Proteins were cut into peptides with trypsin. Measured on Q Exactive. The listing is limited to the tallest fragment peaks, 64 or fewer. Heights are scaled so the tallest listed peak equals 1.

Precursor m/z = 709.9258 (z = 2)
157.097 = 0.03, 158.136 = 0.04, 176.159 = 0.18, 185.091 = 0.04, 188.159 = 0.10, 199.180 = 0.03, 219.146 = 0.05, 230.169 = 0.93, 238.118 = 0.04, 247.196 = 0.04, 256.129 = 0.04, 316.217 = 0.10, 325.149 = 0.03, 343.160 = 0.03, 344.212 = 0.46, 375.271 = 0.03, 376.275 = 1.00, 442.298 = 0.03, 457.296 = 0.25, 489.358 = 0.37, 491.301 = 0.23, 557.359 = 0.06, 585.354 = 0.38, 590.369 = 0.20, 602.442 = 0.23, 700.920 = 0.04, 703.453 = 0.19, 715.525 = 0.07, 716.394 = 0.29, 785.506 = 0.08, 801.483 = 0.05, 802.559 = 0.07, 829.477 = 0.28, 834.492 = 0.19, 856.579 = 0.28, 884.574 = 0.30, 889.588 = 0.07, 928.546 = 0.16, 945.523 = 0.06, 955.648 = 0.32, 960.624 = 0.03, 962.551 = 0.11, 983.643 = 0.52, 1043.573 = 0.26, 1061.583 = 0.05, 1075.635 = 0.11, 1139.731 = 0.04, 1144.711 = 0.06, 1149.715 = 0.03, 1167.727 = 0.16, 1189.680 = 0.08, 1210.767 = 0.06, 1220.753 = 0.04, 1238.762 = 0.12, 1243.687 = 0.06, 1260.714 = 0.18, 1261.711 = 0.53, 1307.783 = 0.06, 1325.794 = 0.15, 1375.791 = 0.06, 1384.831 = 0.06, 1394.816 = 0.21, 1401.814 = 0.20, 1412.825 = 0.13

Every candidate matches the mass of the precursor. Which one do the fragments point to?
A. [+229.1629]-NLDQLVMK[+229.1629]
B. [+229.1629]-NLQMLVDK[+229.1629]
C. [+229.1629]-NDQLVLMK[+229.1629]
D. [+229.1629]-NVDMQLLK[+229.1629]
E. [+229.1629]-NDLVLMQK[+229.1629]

B. Count the b and y ions that match: 6 for A, 14 for B, 5 for C, 6 for D and 5 for E.

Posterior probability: 0.99
Assignments: 376.275 y_1+ +K[+229.1629] | 491.301 y_2+ +D | 590.369 y_3+ +V | 703.453 y_4+ +L | 834.492 y_5+ +M | 962.551 y_6+ +Q | 1075.635 y_7+ +L | 344.212 b_1+ +[+229.1629]-N | 457.296 b_2+ +L | 585.354 b_3+ +Q | 716.394 b_4+ +M | 829.477 b_5+ +L | 928.546 b_6+ +V | 1043.573 b_7+ +D | 945.523 y_6-NH3+ | 316.217 a_1+ | 557.359 a_3+ | 801.483 a_5+ | 700.920 prec-H2O++ | 230.169 whole tag